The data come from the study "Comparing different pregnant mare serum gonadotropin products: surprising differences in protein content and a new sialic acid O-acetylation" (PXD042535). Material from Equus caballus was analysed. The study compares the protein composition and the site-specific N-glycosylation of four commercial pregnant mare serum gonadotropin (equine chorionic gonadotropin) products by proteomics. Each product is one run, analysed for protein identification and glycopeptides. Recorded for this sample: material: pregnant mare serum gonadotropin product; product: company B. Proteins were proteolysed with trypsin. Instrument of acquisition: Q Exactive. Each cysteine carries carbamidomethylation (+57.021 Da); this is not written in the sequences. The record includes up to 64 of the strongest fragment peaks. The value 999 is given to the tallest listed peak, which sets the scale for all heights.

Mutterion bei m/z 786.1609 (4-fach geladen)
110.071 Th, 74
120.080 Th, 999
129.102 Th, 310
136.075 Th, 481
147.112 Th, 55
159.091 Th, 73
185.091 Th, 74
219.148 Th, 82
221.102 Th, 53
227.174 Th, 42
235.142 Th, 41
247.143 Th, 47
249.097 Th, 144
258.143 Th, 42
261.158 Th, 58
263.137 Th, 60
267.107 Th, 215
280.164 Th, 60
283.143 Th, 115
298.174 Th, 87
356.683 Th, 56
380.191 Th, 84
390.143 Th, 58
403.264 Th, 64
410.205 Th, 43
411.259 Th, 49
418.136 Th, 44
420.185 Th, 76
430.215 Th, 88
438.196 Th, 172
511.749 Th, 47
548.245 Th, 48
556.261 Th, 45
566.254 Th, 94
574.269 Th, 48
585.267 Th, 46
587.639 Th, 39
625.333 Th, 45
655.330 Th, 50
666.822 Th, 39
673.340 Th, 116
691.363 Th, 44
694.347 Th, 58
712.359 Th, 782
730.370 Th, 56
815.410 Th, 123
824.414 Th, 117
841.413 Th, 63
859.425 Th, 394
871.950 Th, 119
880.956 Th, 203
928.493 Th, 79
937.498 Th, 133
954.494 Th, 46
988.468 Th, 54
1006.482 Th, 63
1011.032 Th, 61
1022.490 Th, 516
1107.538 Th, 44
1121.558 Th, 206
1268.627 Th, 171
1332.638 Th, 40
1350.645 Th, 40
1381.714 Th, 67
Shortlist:
1. EHIGHVWFTKDPSIILFVYFPD(-18.01)DKQK: 45%
2. EHIGHVWFTKDPSIILFVYFPDD(-18.01)KQK: 45%
The fragments leave the site open.
Source protein: Lipocalin/cytosolic fatty-acid binding domain-containing protein (LOC100050100, A0A9L0RPN5)
Observed mass: 3140.614 Da
Fragment matches for the leading candidate:
147.112  y1 +K
403.264  y3 +KQ
712.359  y6 +PD(-18.01)D
356.683  y6++
1022.490  y8 +YF
511.749  y8++
1121.558  y9 +V
1268.627  y10 +F
1381.714  y11 +L
691.363  y11++
267.107  b2 +EH
380.191  b3 +I
574.269  b5 +GH
673.340  b6 +V
859.425  b7 +W
430.215  b7++
1006.482  b8 +F
1107.538  b9 +T
1350.645  b11 +KD
824.414  b14++ +PSI
880.956  b15++ +I
587.639  b15+++
937.498  b16++ +L
625.333  b16+++
1011.032  b17++ +F
129.102  y1-H2O
258.143  y2-NH3
694.347  y6-H2O
249.097  b2-H2O
556.261  b5-H2O
655.330  b6-H2O
841.413  b7-H2O
988.468  b8-H2O
1332.638  b11-H2O
666.822  b11-H2O++
815.410  b14-H2O++
871.950  b15-H2O++
928.493  b16-H2O++
185.091  internal PS
219.148  internal FV-CO
227.174  internal II
235.142  internal VY-CO
247.143  internal FV
261.158  internal LF
263.137  internal VY
280.164  internal PSI-H2O
298.174  internal PSI
410.205  internal FVY
411.259  internal PSII
438.196  internal PD(-18.01)DK
566.254  internal PD(-18.01)DKQ
110.071  Imm-H
120.080  Imm-F
136.075  Imm-Y
159.091  Imm-W